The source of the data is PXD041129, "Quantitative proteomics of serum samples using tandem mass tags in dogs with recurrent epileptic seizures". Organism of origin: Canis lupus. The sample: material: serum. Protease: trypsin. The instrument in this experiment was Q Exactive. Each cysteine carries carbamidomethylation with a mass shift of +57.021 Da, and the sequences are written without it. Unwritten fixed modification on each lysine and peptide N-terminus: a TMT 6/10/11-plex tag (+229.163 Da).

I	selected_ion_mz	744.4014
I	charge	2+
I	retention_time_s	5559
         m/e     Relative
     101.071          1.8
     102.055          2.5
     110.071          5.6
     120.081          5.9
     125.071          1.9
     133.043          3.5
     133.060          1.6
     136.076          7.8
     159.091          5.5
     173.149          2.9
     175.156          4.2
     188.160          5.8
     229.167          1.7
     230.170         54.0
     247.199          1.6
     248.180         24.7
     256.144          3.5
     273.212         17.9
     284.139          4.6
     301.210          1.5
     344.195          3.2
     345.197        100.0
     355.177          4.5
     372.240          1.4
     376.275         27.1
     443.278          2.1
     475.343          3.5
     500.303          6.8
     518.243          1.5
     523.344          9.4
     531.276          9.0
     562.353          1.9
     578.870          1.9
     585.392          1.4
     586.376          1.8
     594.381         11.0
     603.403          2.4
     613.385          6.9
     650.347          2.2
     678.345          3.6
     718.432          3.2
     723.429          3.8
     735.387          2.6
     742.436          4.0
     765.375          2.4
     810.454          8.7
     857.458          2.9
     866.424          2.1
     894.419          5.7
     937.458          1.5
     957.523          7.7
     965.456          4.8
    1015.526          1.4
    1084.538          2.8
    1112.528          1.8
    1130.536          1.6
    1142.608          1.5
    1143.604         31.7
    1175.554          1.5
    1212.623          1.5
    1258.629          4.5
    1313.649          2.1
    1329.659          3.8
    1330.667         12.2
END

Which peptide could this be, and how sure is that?
N(+0.98)WFSEAFK, high, 99%

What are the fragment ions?
102.055	immonium E
120.081	immonium F
159.091	immonium W
230.170	cleaved tag
345.197	b1
376.275	y1
523.344	y2
531.276	b2
594.381	y3
650.347	a3
678.345	b3
723.429	y4
765.375	b4
810.454	y5
866.424	a5
894.419	b5
937.458	a6
957.523	y6
965.456	b6
1112.528	b7
1143.604	y7

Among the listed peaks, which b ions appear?
b1, b2, b3, b4, b5, b6 and b7.

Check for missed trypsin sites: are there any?
It has none.

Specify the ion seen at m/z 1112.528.
Ion: b7. m/z: 1112.528. Corresponds to the first 7 residues (NWFSEAF), charge 1+.